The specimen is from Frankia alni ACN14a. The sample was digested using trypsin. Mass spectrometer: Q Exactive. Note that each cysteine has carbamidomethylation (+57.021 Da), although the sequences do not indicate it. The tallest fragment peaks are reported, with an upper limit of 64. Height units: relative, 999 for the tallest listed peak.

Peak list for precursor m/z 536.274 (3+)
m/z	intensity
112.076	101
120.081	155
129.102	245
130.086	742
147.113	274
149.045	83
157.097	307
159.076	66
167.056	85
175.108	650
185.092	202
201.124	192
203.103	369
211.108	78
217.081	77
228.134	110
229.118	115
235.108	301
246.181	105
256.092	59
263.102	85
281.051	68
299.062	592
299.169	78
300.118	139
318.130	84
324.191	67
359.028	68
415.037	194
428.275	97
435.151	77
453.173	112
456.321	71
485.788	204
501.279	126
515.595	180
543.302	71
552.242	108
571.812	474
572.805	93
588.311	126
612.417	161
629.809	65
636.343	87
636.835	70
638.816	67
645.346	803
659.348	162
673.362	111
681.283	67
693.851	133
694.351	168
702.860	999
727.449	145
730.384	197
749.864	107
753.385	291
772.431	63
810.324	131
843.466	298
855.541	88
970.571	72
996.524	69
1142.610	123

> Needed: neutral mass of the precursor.
The m/z less the proton mass (1.00728), all multiplied by 3, is 1605.800 Da.

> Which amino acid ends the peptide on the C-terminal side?
K, that is, lysine.

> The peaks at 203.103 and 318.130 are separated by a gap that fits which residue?
The spacing of 115.027 matches aspartate (D), whose residue mass is 115.027.

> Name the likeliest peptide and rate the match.
- TTDFGDDKDRPLVK (99%)

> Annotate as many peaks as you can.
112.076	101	unknown
120.081	155	Imm-F
129.102	245	y1-H2O
130.086	742	y1-NH3
147.113	274	y1
149.045	83	unknown
157.097	307	unknown
159.076	66	unknown
167.056	85	unknown
175.108	650	a2
185.092	202	b2-H2O
201.124	192	unknown
203.103	369	b2
211.108	78	unknown
217.081	77	int. TD
228.134	110	unknown
229.118	115	unknown
235.108	301	int. DF-CO
246.181	105	y2
256.092	59	unknown
263.102	85	int. DF
281.051	68	unknown
299.062	592	unknown
299.169	78	unknown
300.118	139	b3-H2O
318.130	84	b3
324.191	67	unknown
359.028	68	unknown
415.037	194	unknown
428.275	97	y7(2+)
435.151	77	int. DFGD
453.173	112	unknown
456.321	71	y4
485.788	204	y8(2+)
501.279	126	unknown
515.595	180	unknown
543.302	71	y9(2+)
552.242	108	unknown
571.812	474	y10(2+)
572.805	93	unknown
588.311	126	unknown
612.417	161	y5
629.809	65	unknown
636.343	87	y11-H2O(2+)
636.835	70	y11-NH3(2+)
638.816	67	unknown
645.346	803	y11(2+)
659.348	162	unknown
673.362	111	unknown
681.283	67	unknown
693.851	133	y12-H2O(2+)
694.351	168	y12-NH3(2+)
702.860	999	y12(2+)
727.449	145	y6
730.384	197	unknown
749.864	107	unknown
753.385	291	y13(2+)
772.431	63	unknown
810.324	131	unknown
843.466	298	unknown
855.541	88	y7
970.571	72	y8
996.524	69	unknown
1142.610	123	y10

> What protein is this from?
Arginine--tRNA ligase (argS, Q0RD93), residues 287 to 300.

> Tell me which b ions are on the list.
b2 and b3.

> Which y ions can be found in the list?
y1, y2, y4, y5, y6, y7, y8, y9, y10, y11, y12 and y13.

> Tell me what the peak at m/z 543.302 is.
What appears at m/z 543.302 is y9(2+), namely the last 9 residues (DDKDRPLVK), charge 2+.